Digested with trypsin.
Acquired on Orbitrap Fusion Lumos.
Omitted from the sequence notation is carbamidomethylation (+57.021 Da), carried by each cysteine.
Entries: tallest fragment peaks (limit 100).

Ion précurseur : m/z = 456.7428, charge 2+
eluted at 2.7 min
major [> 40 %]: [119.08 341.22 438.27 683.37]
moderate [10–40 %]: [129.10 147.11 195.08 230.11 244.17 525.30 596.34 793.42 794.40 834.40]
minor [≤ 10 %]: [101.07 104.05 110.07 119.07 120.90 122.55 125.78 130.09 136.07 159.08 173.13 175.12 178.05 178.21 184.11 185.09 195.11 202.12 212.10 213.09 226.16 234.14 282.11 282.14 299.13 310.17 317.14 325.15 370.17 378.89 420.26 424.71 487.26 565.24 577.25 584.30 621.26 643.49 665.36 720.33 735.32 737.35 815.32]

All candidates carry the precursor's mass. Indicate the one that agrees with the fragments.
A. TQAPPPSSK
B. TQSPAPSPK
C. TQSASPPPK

Option C: TQSASPPPK. The matched b and y ions number 4 for A, 6 for B and 9 for C.

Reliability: 0.99
Labelled peaks: 101.07 imm Q, 129.10 y1-H2O, 130.09 y1-NH3, 147.11 y1, 159.08 int(SA), 185.09 int(SP), 195.11 int(PP), 202.12 a2, 212.10 b2-H2O, 213.09 b2-NH3, 226.16 y2-H2O, 230.11 b2, 244.17 y2, 282.14 int(SPP), 299.13 b3-H2O, 317.14 b3, 341.22 y3, 370.17 b4-H2O, 420.26 y4-H2O, 438.27 y4, 525.30 y5, 596.34 y6, 665.36 y7-H2O, 683.37 y7, 793.42 y8-H2O, 794.40 y8-NH3